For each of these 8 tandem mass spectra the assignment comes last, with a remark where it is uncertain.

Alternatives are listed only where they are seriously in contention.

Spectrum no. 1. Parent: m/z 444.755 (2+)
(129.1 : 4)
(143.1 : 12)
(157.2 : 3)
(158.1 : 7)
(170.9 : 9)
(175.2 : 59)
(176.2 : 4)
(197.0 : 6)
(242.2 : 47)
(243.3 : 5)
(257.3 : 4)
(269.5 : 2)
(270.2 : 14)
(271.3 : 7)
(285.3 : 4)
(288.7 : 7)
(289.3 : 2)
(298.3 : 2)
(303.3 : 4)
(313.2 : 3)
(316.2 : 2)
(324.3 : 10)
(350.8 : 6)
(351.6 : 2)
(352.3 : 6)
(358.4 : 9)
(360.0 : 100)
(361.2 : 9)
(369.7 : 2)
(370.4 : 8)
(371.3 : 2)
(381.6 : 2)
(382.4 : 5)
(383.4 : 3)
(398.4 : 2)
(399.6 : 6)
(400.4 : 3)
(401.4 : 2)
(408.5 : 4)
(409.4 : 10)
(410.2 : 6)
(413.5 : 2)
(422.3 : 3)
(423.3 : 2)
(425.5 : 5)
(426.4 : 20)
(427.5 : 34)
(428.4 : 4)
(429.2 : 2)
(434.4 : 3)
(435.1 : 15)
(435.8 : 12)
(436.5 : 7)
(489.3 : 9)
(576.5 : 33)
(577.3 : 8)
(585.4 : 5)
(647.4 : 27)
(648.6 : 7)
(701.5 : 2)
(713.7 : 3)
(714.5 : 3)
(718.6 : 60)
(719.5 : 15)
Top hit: AVAASKE[+57.0215]R
How sure: moderate, 65%
Next best: AVAASK[+57.0215]ER (very low, 10%)
Interpreted peaks under the best match:
(129.1 : 4) [unknown]
(143.1 : 12) [a2]
(157.2 : 3) [unknown]
(158.1 : 7) [unknown]
(170.9 : 9) [unknown]
(175.2 : 59) [y1]
(176.2 : 4) [unknown]
(197.0 : 6) [unknown]
(242.2 : 47) [b3]
(243.3 : 5) [unknown]
(257.3 : 4) [unknown]
(269.5 : 2) [unknown]
(270.2 : 14) [unknown]
(271.3 : 7) [unknown]
(285.3 : 4) [a4]
(288.7 : 7) [unknown]
(289.3 : 2) [unknown]
(298.3 : 2) [unknown]
(303.3 : 4) [unknown]
(313.2 : 3) [b4]
(316.2 : 2) [unknown]
(324.3 : 10) [y5++]
(350.8 : 6) [unknown]
(351.6 : 2) [unknown]
(352.3 : 6) [unknown]
(358.4 : 9) [unknown]
(360.0 : 100) [y6++]
(361.2 : 9) [y2]
(369.7 : 2) [unknown]
(370.4 : 8) [unknown]
(371.3 : 2) [unknown]
(381.6 : 2) [unknown]
(382.4 : 5) [unknown]
(383.4 : 3) [unknown]
(398.4 : 2) [unknown]
(399.6 : 6) [unknown]
(400.4 : 3) [unknown]
(401.4 : 2) [unknown]
(408.5 : 4) [unknown]
(409.4 : 10) [y7++]
(410.2 : 6) [unknown]
(413.5 : 2) [unknown]
(422.3 : 3) [unknown]
(423.3 : 2) [unknown]
(425.5 : 5) [unknown]
(426.4 : 20) [unknown]
(427.5 : 34) [unknown]
(428.4 : 4) [unknown]
(429.2 : 2) [unknown]
(434.4 : 3) [unknown]
(435.1 : 15) [unknown]
(435.8 : 12) [precursor-H2O++]
(436.5 : 7) [unknown]
(489.3 : 9) [y3]
(576.5 : 33) [y4]
(577.3 : 8) [y4 M+1]
(585.4 : 5) [unknown]
(647.4 : 27) [y5]
(648.6 : 7) [y5 M+1]
(701.5 : 2) [unknown]
(713.7 : 3) [unknown]
(714.5 : 3) [unknown]
(718.6 : 60) [y6]
(719.5 : 15) [y6 M+1]

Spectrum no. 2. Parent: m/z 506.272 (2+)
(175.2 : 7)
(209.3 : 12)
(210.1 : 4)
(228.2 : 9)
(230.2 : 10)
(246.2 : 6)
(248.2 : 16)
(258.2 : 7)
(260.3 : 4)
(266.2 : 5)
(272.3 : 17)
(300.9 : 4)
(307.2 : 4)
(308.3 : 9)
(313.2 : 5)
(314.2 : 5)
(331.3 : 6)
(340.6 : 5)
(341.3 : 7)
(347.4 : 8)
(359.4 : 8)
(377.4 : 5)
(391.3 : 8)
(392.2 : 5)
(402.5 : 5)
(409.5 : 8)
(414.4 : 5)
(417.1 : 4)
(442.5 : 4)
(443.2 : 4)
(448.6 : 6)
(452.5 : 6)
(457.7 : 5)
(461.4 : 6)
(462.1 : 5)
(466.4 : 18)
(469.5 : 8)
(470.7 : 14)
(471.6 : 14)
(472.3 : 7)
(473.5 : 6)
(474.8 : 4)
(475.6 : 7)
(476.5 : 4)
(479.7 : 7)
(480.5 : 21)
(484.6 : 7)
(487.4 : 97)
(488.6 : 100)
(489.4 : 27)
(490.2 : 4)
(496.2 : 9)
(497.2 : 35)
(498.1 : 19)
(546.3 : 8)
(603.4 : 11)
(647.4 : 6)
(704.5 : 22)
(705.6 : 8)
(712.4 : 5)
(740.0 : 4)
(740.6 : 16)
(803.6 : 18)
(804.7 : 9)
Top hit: AHVTHH[+57.0215]PR
How sure: moderate, 65%
Next best: AHVTH[+57.0215]HPR (very low, 5%)
Interpreted peaks under the best match:
(175.2 : 7) [y1]
(209.3 : 12) [b2]
(210.1 : 4) [unknown]
(228.2 : 9) [unknown]
(230.2 : 10) [unknown]
(246.2 : 6) [unknown]
(248.2 : 16) [unknown]
(258.2 : 7) [unknown]
(260.3 : 4) [unknown]
(266.2 : 5) [unknown]
(272.3 : 17) [y2]
(300.9 : 4) [unknown]
(307.2 : 4) [unknown]
(308.3 : 9) [b3]
(313.2 : 5) [unknown]
(314.2 : 5) [unknown]
(331.3 : 6) [unknown]
(340.6 : 5) [unknown]
(341.3 : 7) [unknown]
(347.4 : 8) [unknown]
(359.4 : 8) [unknown]
(377.4 : 5) [unknown]
(391.3 : 8) [b4-H2O]
(392.2 : 5) [unknown]
(402.5 : 5) [unknown]
(409.5 : 8) [b4]
(414.4 : 5) [unknown]
(417.1 : 4) [unknown]
(442.5 : 4) [unknown]
(443.2 : 4) [unknown]
(448.6 : 6) [unknown]
(452.5 : 6) [unknown]
(457.7 : 5) [unknown]
(461.4 : 6) [unknown]
(462.1 : 5) [unknown]
(466.4 : 18) [y3]
(469.5 : 8) [unknown]
(470.7 : 14) [unknown]
(471.6 : 14) [unknown]
(472.3 : 7) [unknown]
(473.5 : 6) [unknown]
(474.8 : 4) [unknown]
(475.6 : 7) [unknown]
(476.5 : 4) [unknown]
(479.7 : 7) [unknown]
(480.5 : 21) [unknown]
(484.6 : 7) [unknown]
(487.4 : 97) [unknown]
(488.6 : 100) [unknown]
(489.4 : 27) [unknown]
(490.2 : 4) [unknown]
(496.2 : 9) [unknown]
(497.2 : 35) [precursor-H2O++]
(498.1 : 19) [unknown]
(546.3 : 8) [b5]
(603.4 : 11) [y4]
(647.4 : 6) [unknown]
(704.5 : 22) [y5]
(705.6 : 8) [y5 M+1]
(712.4 : 5) [unknown]
(740.0 : 4) [unknown]
(740.6 : 16) [b6]
(803.6 : 18) [y6]
(804.7 : 9) [y6 M+1]

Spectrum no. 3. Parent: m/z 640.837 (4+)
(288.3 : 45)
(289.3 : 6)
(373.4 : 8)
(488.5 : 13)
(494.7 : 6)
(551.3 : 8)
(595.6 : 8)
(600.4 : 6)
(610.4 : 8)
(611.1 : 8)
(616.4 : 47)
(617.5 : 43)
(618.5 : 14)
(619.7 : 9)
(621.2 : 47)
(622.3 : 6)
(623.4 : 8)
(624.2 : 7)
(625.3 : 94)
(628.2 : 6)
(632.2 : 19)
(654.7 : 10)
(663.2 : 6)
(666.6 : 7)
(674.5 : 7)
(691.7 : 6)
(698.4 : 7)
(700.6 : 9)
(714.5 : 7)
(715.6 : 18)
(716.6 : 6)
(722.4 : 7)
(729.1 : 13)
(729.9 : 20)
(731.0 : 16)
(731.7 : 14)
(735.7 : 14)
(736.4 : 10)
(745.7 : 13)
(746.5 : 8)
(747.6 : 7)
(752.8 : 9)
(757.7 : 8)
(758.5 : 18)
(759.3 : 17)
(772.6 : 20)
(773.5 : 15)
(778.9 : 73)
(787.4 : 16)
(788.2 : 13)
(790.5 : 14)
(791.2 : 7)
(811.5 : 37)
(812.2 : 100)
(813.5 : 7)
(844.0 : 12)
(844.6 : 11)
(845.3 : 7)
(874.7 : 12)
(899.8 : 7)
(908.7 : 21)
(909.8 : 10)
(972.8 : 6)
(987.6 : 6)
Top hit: no peptide assigned

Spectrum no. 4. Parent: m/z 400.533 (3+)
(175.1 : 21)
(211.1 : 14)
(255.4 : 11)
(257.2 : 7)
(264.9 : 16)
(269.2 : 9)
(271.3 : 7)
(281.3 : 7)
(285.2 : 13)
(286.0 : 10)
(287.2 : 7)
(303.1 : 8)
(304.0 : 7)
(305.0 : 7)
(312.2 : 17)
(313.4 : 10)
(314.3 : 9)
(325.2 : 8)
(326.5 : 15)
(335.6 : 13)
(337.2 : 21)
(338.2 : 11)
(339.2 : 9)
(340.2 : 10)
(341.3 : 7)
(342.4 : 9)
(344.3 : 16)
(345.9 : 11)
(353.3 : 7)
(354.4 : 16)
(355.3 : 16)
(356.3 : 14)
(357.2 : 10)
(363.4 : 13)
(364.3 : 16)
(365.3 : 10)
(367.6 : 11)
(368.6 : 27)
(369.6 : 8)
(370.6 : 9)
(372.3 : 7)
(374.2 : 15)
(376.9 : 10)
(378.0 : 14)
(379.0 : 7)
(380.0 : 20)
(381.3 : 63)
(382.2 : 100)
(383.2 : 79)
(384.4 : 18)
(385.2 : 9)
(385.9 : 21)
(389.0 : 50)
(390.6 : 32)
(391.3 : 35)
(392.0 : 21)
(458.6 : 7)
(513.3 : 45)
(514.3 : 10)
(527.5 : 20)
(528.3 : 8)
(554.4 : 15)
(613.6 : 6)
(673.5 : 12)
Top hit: [+57.0215]-ARVEC[+57.0215]QSHR
How sure: low, 50%
Next best: nothing close
Interpreted peaks:
(175.1 : 21) [y1]
(211.1 : 14) [unknown]
(255.4 : 11) [unknown]
(257.2 : 7) [unknown]
(264.9 : 16) [unknown]
(269.2 : 9) [unknown]
(271.3 : 7) [unknown]
(281.3 : 7) [unknown]
(285.2 : 13) [b2]
(286.0 : 10) [unknown]
(287.2 : 7) [unknown]
(303.1 : 8) [unknown]
(304.0 : 7) [unknown]
(305.0 : 7) [unknown]
(312.2 : 17) [y2]
(313.4 : 10) [unknown]
(314.3 : 9) [unknown]
(325.2 : 8) [unknown]
(326.5 : 15) [unknown]
(335.6 : 13) [unknown]
(337.2 : 21) [b5++]
(338.2 : 11) [unknown]
(339.2 : 9) [unknown]
(340.2 : 10) [unknown]
(341.3 : 7) [unknown]
(342.4 : 9) [unknown]
(344.3 : 16) [y5++]
(345.9 : 11) [unknown]
(353.3 : 7) [unknown]
(354.4 : 16) [unknown]
(355.3 : 16) [unknown]
(356.3 : 14) [unknown]
(357.2 : 10) [unknown]
(363.4 : 13) [unknown]
(364.3 : 16) [unknown]
(365.3 : 10) [unknown]
(367.6 : 11) [unknown]
(368.6 : 27) [unknown]
(369.6 : 8) [unknown]
(370.6 : 9) [unknown]
(372.3 : 7) [unknown]
(374.2 : 15) [unknown]
(376.9 : 10) [unknown]
(378.0 : 14) [unknown]
(379.0 : 7) [unknown]
(380.0 : 20) [unknown]
(381.3 : 63) [unknown]
(382.2 : 100) [y3-NH3]
(383.2 : 79) [unknown]
(384.4 : 18) [unknown]
(385.2 : 9) [unknown]
(385.9 : 21) [unknown]
(389.0 : 50) [unknown]
(390.6 : 32) [unknown]
(391.3 : 35) [unknown]
(392.0 : 21) [unknown]
(458.6 : 7) [unknown]
(513.3 : 45) [b4 or b8++]
(514.3 : 10) [unknown]
(527.5 : 20) [unknown]
(528.3 : 8) [unknown]
(554.4 : 15) [unknown]
(613.6 : 6) [unknown]
(673.5 : 12) [unknown]

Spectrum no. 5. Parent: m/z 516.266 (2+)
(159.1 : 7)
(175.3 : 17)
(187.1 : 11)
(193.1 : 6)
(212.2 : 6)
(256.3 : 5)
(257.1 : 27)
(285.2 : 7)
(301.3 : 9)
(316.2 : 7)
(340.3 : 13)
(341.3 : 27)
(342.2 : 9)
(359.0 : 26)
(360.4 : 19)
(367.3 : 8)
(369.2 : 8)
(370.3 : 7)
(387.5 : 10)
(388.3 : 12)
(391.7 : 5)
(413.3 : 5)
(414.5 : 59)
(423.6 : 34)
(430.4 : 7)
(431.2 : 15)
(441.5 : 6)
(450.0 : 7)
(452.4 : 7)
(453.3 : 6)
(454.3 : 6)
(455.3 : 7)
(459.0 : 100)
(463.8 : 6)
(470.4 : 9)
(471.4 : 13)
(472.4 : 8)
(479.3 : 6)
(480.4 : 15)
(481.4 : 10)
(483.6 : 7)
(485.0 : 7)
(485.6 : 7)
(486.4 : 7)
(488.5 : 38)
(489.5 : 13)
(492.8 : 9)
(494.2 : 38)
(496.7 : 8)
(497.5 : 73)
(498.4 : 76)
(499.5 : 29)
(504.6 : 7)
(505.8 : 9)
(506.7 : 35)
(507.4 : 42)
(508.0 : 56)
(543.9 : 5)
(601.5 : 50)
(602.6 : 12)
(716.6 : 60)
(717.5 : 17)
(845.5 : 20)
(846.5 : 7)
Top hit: DAEDLQK[+57.0215]R
How sure: high, 90%
Next best: nothing close
Interpreted peaks:
(159.1 : 7) [a2]
(175.3 : 17) [y1]
(187.1 : 11) [b2]
(193.1 : 6) [unknown]
(212.2 : 6) [unknown]
(256.3 : 5) [unknown]
(257.1 : 27) [unknown]
(285.2 : 7) [unknown]
(301.3 : 9) [y4++]
(316.2 : 7) [b3]
(340.3 : 13) [unknown]
(341.3 : 27) [unknown]
(342.2 : 9) [unknown]
(359.0 : 26) [y5++]
(360.4 : 19) [y2]
(367.3 : 8) [unknown]
(369.2 : 8) [unknown]
(370.3 : 7) [unknown]
(387.5 : 10) [unknown]
(388.3 : 12) [unknown]
(391.7 : 5) [unknown]
(413.3 : 5) [b4-H2O]
(414.5 : 59) [unknown]
(423.6 : 34) [y6++]
(430.4 : 7) [unknown]
(431.2 : 15) [b4]
(441.5 : 6) [unknown]
(450.0 : 7) [unknown]
(452.4 : 7) [unknown]
(453.3 : 6) [unknown]
(454.3 : 6) [unknown]
(455.3 : 7) [unknown]
(459.0 : 100) [y7++]
(463.8 : 6) [unknown]
(470.4 : 9) [y3-H2O]
(471.4 : 13) [y3-NH3]
(472.4 : 8) [unknown]
(479.3 : 6) [unknown]
(480.4 : 15) [unknown]
(481.4 : 10) [unknown]
(483.6 : 7) [unknown]
(485.0 : 7) [unknown]
(485.6 : 7) [unknown]
(486.4 : 7) [unknown]
(488.5 : 38) [y3]
(489.5 : 13) [y3 M+1]
(492.8 : 9) [unknown]
(494.2 : 38) [unknown]
(496.7 : 8) [unknown]
(497.5 : 73) [unknown]
(498.4 : 76) [unknown]
(499.5 : 29) [unknown]
(504.6 : 7) [unknown]
(505.8 : 9) [unknown]
(506.7 : 35) [unknown]
(507.4 : 42) [precursor-H2O++]
(508.0 : 56) [unknown]
(543.9 : 5) [unknown]
(601.5 : 50) [y4]
(602.6 : 12) [y4 M+1]
(716.6 : 60) [y5]
(717.5 : 17) [y5 M+1]
(845.5 : 20) [y6]
(846.5 : 7) [y6 M+1]

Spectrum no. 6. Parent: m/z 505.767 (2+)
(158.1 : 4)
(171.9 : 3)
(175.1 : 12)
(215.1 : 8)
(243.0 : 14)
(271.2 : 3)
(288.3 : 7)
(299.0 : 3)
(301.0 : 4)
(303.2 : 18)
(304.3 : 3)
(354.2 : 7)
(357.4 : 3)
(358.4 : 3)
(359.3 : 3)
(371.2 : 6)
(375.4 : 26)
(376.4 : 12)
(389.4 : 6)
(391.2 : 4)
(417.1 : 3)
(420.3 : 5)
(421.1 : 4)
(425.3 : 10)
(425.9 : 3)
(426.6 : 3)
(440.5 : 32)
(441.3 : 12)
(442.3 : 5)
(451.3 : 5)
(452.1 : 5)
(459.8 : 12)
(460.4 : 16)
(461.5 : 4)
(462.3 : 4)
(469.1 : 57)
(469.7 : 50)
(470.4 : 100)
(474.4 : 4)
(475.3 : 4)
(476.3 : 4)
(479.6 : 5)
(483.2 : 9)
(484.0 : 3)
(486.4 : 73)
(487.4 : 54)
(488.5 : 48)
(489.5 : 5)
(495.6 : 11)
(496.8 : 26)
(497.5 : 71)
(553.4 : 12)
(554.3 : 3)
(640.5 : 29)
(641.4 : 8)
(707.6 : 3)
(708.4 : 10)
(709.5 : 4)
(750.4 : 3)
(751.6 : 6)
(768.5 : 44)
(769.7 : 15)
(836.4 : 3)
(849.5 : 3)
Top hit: [+57.0215]-NAQSIHQR
How sure: moderate, 75%
Next best: nothing close
Interpreted peaks:
(158.1 : 4) [y1-NH3]
(171.9 : 3) [unknown]
(175.1 : 12) [y1]
(215.1 : 8) [a2]
(243.0 : 14) [b2]
(271.2 : 3) [unknown]
(288.3 : 7) [unknown]
(299.0 : 3) [unknown]
(301.0 : 4) [unknown]
(303.2 : 18) [y2]
(304.3 : 3) [unknown]
(354.2 : 7) [b3-NH3]
(357.4 : 3) [unknown]
(358.4 : 3) [unknown]
(359.3 : 3) [unknown]
(371.2 : 6) [b3]
(375.4 : 26) [unknown]
(376.4 : 12) [unknown]
(389.4 : 6) [unknown]
(391.2 : 4) [unknown]
(417.1 : 3) [unknown]
(420.3 : 5) [unknown]
(421.1 : 4) [unknown]
(425.3 : 10) [unknown]
(425.9 : 3) [unknown]
(426.6 : 3) [unknown]
(440.5 : 32) [y3]
(441.3 : 12) [unknown]
(442.3 : 5) [unknown]
(451.3 : 5) [unknown]
(452.1 : 5) [unknown]
(459.8 : 12) [unknown]
(460.4 : 16) [unknown]
(461.5 : 4) [unknown]
(462.3 : 4) [unknown]
(469.1 : 57) [unknown]
(469.7 : 50) [unknown]
(470.4 : 100) [unknown]
(474.4 : 4) [unknown]
(475.3 : 4) [unknown]
(476.3 : 4) [unknown]
(479.6 : 5) [unknown]
(483.2 : 9) [unknown]
(484.0 : 3) [unknown]
(486.4 : 73) [unknown]
(487.4 : 54) [unknown]
(488.5 : 48) [unknown]
(489.5 : 5) [unknown]
(495.6 : 11) [unknown]
(496.8 : 26) [precursor-H2O++]
(497.5 : 71) [unknown]
(553.4 : 12) [y4]
(554.3 : 3) [unknown]
(640.5 : 29) [y5]
(641.4 : 8) [y5 M+1]
(707.6 : 3) [unknown]
(708.4 : 10) [b6]
(709.5 : 4) [b6 M+1]
(750.4 : 3) [y6-H2O]
(751.6 : 6) [unknown]
(768.5 : 44) [y6]
(769.7 : 15) [y6 M+1]
(836.4 : 3) [b7]
(849.5 : 3) [unknown]

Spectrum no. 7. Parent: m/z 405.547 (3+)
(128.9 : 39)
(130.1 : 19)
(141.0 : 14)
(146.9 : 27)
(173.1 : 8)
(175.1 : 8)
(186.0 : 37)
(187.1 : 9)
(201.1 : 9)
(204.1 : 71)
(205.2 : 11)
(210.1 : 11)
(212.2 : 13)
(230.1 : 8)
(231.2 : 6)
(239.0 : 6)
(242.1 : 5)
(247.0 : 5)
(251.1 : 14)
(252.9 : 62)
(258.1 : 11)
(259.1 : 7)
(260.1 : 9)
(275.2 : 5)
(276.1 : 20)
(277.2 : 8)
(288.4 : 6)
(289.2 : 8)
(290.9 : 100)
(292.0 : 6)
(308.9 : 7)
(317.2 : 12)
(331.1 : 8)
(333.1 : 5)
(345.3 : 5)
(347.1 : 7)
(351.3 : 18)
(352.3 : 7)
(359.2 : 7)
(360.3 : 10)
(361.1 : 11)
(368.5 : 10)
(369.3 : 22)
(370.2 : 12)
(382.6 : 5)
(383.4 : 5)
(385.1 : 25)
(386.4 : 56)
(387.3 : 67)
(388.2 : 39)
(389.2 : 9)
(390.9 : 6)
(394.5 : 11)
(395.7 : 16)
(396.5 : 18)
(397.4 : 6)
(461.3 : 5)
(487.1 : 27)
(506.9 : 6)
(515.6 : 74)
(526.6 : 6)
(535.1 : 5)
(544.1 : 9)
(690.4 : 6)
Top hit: [+57.0215]-KGPGKNDNAEK
How sure: moderate, 70%
Next best: nothing close
Interpreted peaks:
(128.9 : 39) [y1-H2O]
(130.1 : 19) [unknown]
(141.0 : 14) [unknown]
(146.9 : 27) [y1]
(173.1 : 8) [unknown]
(175.1 : 8) [unknown]
(186.0 : 37) [b1]
(187.1 : 9) [unknown]
(201.1 : 9) [unknown]
(204.1 : 71) [unknown]
(205.2 : 11) [unknown]
(210.1 : 11) [unknown]
(212.2 : 13) [unknown]
(230.1 : 8) [unknown]
(231.2 : 6) [unknown]
(239.0 : 6) [unknown]
(242.1 : 5) [unknown]
(247.0 : 5) [unknown]
(251.1 : 14) [unknown]
(252.9 : 62) [unknown]
(258.1 : 11) [unknown]
(259.1 : 7) [unknown]
(260.1 : 9) [unknown]
(275.2 : 5) [unknown]
(276.1 : 20) [y2]
(277.2 : 8) [unknown]
(288.4 : 6) [unknown]
(289.2 : 8) [unknown]
(290.9 : 100) [unknown]
(292.0 : 6) [unknown]
(308.9 : 7) [unknown]
(317.2 : 12) [unknown]
(331.1 : 8) [unknown]
(333.1 : 5) [unknown]
(345.3 : 5) [unknown]
(347.1 : 7) [y3]
(351.3 : 18) [unknown]
(352.3 : 7) [unknown]
(359.2 : 7) [unknown]
(360.3 : 10) [unknown]
(361.1 : 11) [unknown]
(368.5 : 10) [unknown]
(369.3 : 22) [unknown]
(370.2 : 12) [unknown]
(382.6 : 5) [unknown]
(383.4 : 5) [unknown]
(385.1 : 25) [unknown]
(386.4 : 56) [unknown]
(387.3 : 67) [unknown]
(388.2 : 39) [unknown]
(389.2 : 9) [unknown]
(390.9 : 6) [unknown]
(394.5 : 11) [unknown]
(395.7 : 16) [unknown]
(396.5 : 18) [unknown]
(397.4 : 6) [unknown]
(461.3 : 5) [unknown]
(487.1 : 27) [y9++]
(506.9 : 6) [unknown]
(515.6 : 74) [y10++]
(526.6 : 6) [unknown]
(535.1 : 5) [unknown]
(544.1 : 9) [unknown]
(690.4 : 6) [unknown]

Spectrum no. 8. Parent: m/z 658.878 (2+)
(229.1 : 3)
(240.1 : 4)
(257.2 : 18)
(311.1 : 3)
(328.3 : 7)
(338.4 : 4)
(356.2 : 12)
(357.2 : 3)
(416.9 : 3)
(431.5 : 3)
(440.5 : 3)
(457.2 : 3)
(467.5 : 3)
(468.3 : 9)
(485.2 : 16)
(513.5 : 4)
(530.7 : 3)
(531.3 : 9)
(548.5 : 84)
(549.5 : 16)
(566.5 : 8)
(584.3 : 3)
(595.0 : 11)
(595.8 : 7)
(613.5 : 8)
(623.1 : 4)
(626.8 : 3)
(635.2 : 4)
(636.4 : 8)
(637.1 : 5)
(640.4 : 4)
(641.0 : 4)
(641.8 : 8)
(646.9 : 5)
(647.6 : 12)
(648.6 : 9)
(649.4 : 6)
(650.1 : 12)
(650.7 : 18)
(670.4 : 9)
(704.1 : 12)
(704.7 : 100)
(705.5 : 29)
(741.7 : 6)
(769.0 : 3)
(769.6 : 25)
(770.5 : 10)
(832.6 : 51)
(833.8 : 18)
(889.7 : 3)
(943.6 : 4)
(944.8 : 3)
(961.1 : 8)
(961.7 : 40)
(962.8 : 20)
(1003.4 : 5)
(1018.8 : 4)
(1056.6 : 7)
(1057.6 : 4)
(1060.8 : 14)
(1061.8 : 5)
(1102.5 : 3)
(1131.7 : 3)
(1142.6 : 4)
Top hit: [+57.0215]-AGAVEKGVPLYR
How sure: moderate, 65%
Next best: nothing close
Interpreted peaks:
(229.1 : 3) [unknown]
(240.1 : 4) [unknown]
(257.2 : 18) [b3]
(311.1 : 3) [unknown]
(328.3 : 7) [a4]
(338.4 : 4) [unknown]
(356.2 : 12) [b4]
(357.2 : 3) [b4 M+1]
(416.9 : 3) [y7++]
(431.5 : 3) [unknown]
(440.5 : 3) [unknown]
(457.2 : 3) [unknown]
(467.5 : 3) [b5-H2O]
(468.3 : 9) [unknown]
(485.2 : 16) [b5]
(513.5 : 4) [unknown]
(530.7 : 3) [unknown]
(531.3 : 9) [unknown]
(548.5 : 84) [y4]
(549.5 : 16) [y4 M+1]
(566.5 : 8) [y10++]
(584.3 : 3) [unknown]
(595.0 : 11) [y11++]
(595.8 : 7) [unknown]
(613.5 : 8) [b6]
(623.1 : 4) [unknown]
(626.8 : 3) [unknown]
(635.2 : 4) [unknown]
(636.4 : 8) [unknown]
(637.1 : 5) [unknown]
(640.4 : 4) [unknown]
(641.0 : 4) [unknown]
(641.8 : 8) [unknown]
(646.9 : 5) [unknown]
(647.6 : 12) [y5]
(648.6 : 9) [unknown]
(649.4 : 6) [unknown]
(650.1 : 12) [precursor-H2O++]
(650.7 : 18) [unknown]
(670.4 : 9) [b7]
(704.1 : 12) [unknown]
(704.7 : 100) [y6]
(705.5 : 29) [y6 M+1]
(741.7 : 6) [unknown]
(769.0 : 3) [unknown]
(769.6 : 25) [b8]
(770.5 : 10) [b8 M+1]
(832.6 : 51) [y7]
(833.8 : 18) [y7 M+1]
(889.7 : 3) [unknown]
(943.6 : 4) [y8-H2O]
(944.8 : 3) [unknown]
(961.1 : 8) [unknown]
(961.7 : 40) [y8]
(962.8 : 20) [unknown]
(1003.4 : 5) [unknown]
(1018.8 : 4) [unknown]
(1056.6 : 7) [unknown]
(1057.6 : 4) [unknown]
(1060.8 : 14) [y9]
(1061.8 : 5) [y9 M+1]
(1102.5 : 3) [unknown]
(1131.7 : 3) [y10]
(1142.6 : 4) [unknown]

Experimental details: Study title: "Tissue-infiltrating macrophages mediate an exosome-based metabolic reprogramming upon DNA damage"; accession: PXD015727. Species of origin: Mus musculus. For digestion, trypsin was used. Instrument of acquisition: LTQ Orbitrap. Fragments were measured at unit resolution, so match them within 0.5 m/z.